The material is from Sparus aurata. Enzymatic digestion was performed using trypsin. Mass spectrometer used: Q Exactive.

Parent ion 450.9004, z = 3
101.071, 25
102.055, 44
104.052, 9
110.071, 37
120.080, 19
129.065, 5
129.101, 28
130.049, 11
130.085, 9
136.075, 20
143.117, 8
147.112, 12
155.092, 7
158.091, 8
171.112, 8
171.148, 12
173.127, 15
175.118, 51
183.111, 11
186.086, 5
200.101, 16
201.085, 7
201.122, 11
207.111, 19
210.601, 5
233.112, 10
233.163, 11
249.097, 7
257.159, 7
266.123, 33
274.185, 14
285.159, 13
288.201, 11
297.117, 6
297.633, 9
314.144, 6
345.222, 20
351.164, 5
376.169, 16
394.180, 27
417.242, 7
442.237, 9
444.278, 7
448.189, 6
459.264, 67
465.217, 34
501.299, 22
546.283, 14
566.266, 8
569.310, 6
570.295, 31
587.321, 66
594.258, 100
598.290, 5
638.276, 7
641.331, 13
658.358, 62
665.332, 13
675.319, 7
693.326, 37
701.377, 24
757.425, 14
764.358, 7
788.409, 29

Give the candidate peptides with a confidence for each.
HQQAEVAQNAVR
Reliability: very high

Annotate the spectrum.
{"imm. Q": 101.071, "imm. E": 102.055, "imm. H": 110.071, "internal VA-28": 143.117, "y1-17": 158.091, "internal VA": 171.112, "y1": 175.118, "internal NA": 186.086, "internal QA": 200.101, "internal AE": 201.085, "b4^2+": 233.112, "b2-17": 249.097, "y2-17": 257.159, "b2": 266.123, "y2": 274.185, "b5^2+": 297.633, "internal AQN": 314.144, "y3": 345.222, "b3-18": 376.169, "b3": 394.180, "y4-17": 442.237, "b4-17": 448.189, "y4": 459.264, "b4": 465.217, "a5": 566.266, "y5-17": 570.295, "y5": 587.321, "b5": 594.258, "y6-17": 641.331, "y6": 658.358, "a6": 665.332, "b6-18": 675.319, "b6": 693.326, "y7": 757.425, "b7": 764.358}

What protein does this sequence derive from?
Junction plakoglobin a (JUP, A0A671TTF4), residues 453 to 464.

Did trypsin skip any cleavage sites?
No missed sites.

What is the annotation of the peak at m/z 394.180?
m/z 394.180 is assigned as b3, that is, the first 3 residues (HQQ), charge 1+.